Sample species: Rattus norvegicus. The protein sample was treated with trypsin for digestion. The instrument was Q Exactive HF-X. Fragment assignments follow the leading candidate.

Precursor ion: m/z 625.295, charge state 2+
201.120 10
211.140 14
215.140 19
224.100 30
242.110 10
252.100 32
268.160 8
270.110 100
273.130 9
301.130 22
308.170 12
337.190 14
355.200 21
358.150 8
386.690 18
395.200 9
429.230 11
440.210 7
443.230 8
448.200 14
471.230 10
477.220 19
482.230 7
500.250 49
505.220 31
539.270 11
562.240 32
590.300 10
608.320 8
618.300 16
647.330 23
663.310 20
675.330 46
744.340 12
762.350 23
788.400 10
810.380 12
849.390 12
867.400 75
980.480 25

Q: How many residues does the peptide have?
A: Residue count: 12.

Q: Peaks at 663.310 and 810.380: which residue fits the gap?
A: The separation is 147.070, consistent with phenylalanine (F) at residue mass 147.068.

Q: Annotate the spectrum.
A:
242.110: a3
252.100: b3-H2O
270.110: b3
301.130: int(YH)
308.170: int(HGL)
358.150: int(YHG)
440.210: b5
448.200: int(FYH)
482.230: y5-H2O
500.250: y5
505.220: int(GFYH)
539.270: y10^2
663.310: y6
810.380: y7
849.390: y8-H2O
867.400: y8
980.480: y9

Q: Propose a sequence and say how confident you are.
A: DGPLGFYHGLSS
How sure: confident, 99%